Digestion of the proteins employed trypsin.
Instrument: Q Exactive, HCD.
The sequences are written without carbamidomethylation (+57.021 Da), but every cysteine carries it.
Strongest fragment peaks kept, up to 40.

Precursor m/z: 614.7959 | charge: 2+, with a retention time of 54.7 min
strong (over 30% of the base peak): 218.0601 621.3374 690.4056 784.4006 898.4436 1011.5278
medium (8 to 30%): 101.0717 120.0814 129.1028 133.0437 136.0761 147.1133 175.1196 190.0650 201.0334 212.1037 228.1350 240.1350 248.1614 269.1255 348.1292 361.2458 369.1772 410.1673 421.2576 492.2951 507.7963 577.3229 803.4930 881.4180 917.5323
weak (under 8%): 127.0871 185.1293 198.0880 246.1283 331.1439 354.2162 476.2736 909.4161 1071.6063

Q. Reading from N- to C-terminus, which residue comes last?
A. R = arginine.

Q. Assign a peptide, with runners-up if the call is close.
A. GCINYEAFVR
Match confidence: confident

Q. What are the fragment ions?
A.
175.12: y1+
421.26: y3+
492.30: y4+
621.34: y5+
784.40: y6+
898.44: y7+
1011.53: y8+
218.06: b2+
331.14: b3+
881.42: y7-NH3+
190.07: a2+
228.14: internal-IN
120.08: imm(F)
133.04: imm(C(cam))
136.08: imm(Y)

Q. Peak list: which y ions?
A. y1, y3, y4, y5, y6, y7 and y8.

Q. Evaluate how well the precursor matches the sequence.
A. A theoretical m/z of 614.7926 puts the error at +5.4 ppm.

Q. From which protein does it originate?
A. Myosin light polypeptide 6 (MYL6, P60660), residues 137 to 146.